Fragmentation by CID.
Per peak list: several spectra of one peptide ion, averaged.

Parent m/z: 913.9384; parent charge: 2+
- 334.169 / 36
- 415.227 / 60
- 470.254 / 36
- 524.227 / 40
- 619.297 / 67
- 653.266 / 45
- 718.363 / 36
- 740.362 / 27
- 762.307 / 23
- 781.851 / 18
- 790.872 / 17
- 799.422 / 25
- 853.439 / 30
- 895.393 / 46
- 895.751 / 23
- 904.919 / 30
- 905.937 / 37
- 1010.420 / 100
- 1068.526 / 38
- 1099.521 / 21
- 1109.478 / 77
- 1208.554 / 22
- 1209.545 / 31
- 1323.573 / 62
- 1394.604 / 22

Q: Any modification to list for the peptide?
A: No modification to report.

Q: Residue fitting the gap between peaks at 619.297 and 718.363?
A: A difference of 99.066 is observed; it matches valine (V), residue mass 99.068.

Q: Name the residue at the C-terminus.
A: That is lysine (K).

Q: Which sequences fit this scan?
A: FVSVADVVDELEDFDK (secure, 99%)

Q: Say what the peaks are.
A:
1010.42  y8
1109.48  y9
619.30  b6
1323.57  y11
415.23  b4-18
895.39  y7
653.27  y5
524.23  y4
718.36  b7
334.17  b3
1209.55  y10+i
904.92  parent-18(2+)
799.42  b8-18
1394.60  y12
1208.55  y10
781.85  y14-18(2+)